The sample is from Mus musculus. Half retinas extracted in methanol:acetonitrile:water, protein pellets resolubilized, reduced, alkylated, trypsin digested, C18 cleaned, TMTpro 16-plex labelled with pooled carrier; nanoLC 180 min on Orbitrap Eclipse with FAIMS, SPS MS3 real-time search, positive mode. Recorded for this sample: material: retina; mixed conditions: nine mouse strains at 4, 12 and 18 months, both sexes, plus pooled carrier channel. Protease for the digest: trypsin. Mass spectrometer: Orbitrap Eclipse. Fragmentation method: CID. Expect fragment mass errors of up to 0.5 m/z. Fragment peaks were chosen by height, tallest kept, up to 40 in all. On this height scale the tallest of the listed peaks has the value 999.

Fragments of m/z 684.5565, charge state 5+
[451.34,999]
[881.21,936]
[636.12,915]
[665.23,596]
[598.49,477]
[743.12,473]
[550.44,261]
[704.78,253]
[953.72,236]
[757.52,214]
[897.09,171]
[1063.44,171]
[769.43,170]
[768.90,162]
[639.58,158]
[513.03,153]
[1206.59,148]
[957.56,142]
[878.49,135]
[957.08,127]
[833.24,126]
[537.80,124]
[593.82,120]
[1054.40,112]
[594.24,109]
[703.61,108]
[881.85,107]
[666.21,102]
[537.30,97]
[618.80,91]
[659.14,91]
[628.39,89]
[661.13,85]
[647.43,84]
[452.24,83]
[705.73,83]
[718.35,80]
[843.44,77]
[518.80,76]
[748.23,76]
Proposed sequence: [TMTpro]-EMAEIRDQMQQQLSDYEQLLDVK[TMTpro]
Estimated probability: 99%
Modified residues: a TMTpro tag on the N-terminus and a TMTpro tag on K23
Precursor error: +1.6 ppm
Bond coverage: 11 of 22
Precursor neutral mass: 3417.746 Da
Order not fixed by the main ion series: E1-I5, R6-Q8, S14-D15, Y16-L20
Peaks accounted for:
451.34,y1
452.24,y1 M+1
537.30,a2
550.44,y2
639.58,b8^2
647.43,y3-H2O
665.23,y3
666.21,y3 M+1
704.78,b9^2
757.52,y10^2
768.90,b10^2
833.24,b11^2
878.49,b5
897.09,b12^2
953.72,b13^2
1054.40,b15^2